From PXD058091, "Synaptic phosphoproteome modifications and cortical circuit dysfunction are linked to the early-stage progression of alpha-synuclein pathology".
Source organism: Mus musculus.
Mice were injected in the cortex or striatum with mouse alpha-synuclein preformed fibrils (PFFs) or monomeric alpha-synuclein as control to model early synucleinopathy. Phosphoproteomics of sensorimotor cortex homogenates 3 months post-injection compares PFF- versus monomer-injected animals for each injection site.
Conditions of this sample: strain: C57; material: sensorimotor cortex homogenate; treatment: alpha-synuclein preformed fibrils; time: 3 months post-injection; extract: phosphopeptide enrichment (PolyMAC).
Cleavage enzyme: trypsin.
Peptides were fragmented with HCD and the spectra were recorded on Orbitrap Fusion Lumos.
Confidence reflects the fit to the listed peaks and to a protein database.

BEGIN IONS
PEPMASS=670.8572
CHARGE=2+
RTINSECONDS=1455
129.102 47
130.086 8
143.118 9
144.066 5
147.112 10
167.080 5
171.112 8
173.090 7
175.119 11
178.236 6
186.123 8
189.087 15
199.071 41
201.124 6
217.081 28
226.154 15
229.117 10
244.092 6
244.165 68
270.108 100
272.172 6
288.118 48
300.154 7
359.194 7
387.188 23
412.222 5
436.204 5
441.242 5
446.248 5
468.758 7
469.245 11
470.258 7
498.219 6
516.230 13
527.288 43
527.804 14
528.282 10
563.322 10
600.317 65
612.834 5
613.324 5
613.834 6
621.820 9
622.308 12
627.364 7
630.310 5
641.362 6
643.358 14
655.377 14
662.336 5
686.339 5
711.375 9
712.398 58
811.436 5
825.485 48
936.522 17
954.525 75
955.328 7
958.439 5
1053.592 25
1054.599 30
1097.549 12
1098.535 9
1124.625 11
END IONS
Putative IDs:
#1 DTAVELGKGPEPK (confidence 99%)
Modified residues: none; Chemical formula: C58H97N15O21; Intensity explained: 76%; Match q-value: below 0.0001; From protein: Microtubule-associated protein 1A (Map1a, Q9QYR6); Residues: 1404-1416; Measured neutral mass: 1339.700 Da; Residues the ladder does not order: D1-T2, P10-E11
Matched peaks:
129.102 → y1-H2O
130.086 → y1-NH3
143.118 → internal-AV-CO
147.112 → y1
171.112 → internal-AV
173.090 → internal-TA
186.123 → internal-GK
189.087 → a2
199.071 → b2-H2O
201.124 → internal-VE-CO
217.081 → b2
226.154 → y2-H2O
229.117 → internal-VE
244.165 → y2
270.108 → b3-H2O
288.118 → b3
300.154 → internal-AVE
359.194 → a4
387.188 → b4
412.222 → internal-KGPE
468.758 → y9-H2O++
470.258 → y4
498.219 → b5-H2O
516.230 → b5
527.288 → y5
655.377 → y6
662.336 → prec-NH3++
686.339 → b7
712.398 → y7
825.485 → y8
936.522 → y9-H2O
954.525 → y9
1053.592 → y10
1054.599 → y10 isotope
1097.549 → b11
1124.625 → y11